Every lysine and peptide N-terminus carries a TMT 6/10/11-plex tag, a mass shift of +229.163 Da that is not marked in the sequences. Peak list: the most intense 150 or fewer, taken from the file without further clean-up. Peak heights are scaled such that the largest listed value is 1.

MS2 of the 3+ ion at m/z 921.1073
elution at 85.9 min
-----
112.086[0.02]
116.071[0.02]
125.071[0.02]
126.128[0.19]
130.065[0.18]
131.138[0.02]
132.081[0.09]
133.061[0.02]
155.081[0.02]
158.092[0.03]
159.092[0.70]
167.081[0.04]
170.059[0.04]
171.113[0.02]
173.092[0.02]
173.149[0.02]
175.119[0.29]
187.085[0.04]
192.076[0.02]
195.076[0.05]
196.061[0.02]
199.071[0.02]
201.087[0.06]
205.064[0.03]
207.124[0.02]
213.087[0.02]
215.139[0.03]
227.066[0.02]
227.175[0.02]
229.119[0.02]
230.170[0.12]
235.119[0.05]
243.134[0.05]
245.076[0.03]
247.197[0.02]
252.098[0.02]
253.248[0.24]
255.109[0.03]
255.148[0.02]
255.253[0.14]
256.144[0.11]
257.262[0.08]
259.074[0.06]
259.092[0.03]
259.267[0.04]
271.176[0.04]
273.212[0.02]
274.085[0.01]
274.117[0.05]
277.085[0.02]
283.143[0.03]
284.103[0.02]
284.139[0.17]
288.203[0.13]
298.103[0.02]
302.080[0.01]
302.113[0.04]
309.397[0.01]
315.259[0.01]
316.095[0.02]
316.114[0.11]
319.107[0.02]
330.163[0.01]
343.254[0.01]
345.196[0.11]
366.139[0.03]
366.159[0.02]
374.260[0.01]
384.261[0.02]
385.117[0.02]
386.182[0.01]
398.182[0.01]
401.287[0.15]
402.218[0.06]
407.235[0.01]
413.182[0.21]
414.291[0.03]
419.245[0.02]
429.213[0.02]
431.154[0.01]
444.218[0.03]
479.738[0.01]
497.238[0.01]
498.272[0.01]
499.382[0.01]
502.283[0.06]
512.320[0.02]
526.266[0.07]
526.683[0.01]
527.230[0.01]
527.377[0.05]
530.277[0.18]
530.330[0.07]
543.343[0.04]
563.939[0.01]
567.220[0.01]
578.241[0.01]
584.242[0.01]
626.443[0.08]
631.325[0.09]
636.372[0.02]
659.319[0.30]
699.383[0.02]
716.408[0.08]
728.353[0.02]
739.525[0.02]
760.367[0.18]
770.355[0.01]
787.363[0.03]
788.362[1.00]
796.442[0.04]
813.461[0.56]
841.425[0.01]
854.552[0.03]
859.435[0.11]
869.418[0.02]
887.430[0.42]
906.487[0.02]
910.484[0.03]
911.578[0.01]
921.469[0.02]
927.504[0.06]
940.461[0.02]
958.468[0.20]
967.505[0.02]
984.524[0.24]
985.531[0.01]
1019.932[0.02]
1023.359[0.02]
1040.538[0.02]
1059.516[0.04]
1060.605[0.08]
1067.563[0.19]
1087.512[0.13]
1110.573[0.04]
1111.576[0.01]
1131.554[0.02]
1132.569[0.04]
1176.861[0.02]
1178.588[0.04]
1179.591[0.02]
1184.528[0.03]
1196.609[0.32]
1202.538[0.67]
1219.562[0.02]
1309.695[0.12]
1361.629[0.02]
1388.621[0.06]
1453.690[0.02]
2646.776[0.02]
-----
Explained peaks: Imm-R-NH3 112.086; reporter ion 126.128; reporter ion 131.138; y1-NH3+ 158.092; Imm-W 159.092; internal VA 171.113; internal AE-CO 173.092; y1+ 175.119; internal AE 201.087; internal M(+15.99)G 205.064; internal LE-CO 215.139; internal ED-H2O 227.066; internal II 227.175; internal EV 229.119; tag ion 230.170; internal LE 243.134; internal ED 245.076; internal PW-CO 256.144; internal EM(+15.99)-H2O 259.074; internal EE 259.092; y2-NH3+ 271.176; internal DW-CO 274.117; internal EM(+15.99) 277.085; internal PW 284.139; y2+ 288.203; internal AED-H2O 298.103; internal DW 302.113; internal AED 316.114; internal M(+15.99)GN 319.107; b1+ 345.196; y3-NH3+ 384.261; internal NPW 398.182; y3+ 401.287; b2+ 402.218; y6++ 407.235; internal PWE 413.182; internal WLE 429.213; internal EDW 431.154; a3+ 502.283; y4-H2O+ 512.320; internal PWEI 526.266; b3+ 530.277; y4+ 530.330; a4+ 631.325; b4+ 659.319; y5-NH3+ 699.383; y5+ 716.408; a5+ 760.367; b5-H2O+ 770.355; y19+++ 787.363; b5+ 788.362; y6-NH3+ 796.442; y6+ 813.461; a6+ 859.435; b6-H2O+ 869.418; b6+ 887.430; y7-NH3+ 910.484; y7+ 927.504; b7-H2O+ 940.461; b7+ 958.468; y8-NH3+ 967.505; y8+ 984.524; y8+ iso1 985.531; a8+ 1059.516; y9-CH4SO+ 1067.563; b8+ 1087.512; y9+ 1131.554; b9-H2O+ 1184.528; y10-CH4SO+ 1196.609; b9+ 1202.538; y11-CH4SO+ 1309.695; b10+ 1388.621
Suggested sequence: DGQEEVAEDWLEM(+15.99)GNPWEIIR
Confidence in the match: 99%
Theoretical neutral mass: 2760.2904 Da; Mass error: +3.5 ppm; Intensity explained: 78%; Protein's organism: Pisum sativum; Observed mass: 2760.300 Da

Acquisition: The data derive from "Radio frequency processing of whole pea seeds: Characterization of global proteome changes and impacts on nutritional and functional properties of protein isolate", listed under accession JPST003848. Origin (species): Lathyrus oleraceus subsp. oleraceus. Cleavage enzyme: trypsin. Instrument of acquisition: Q Exactive.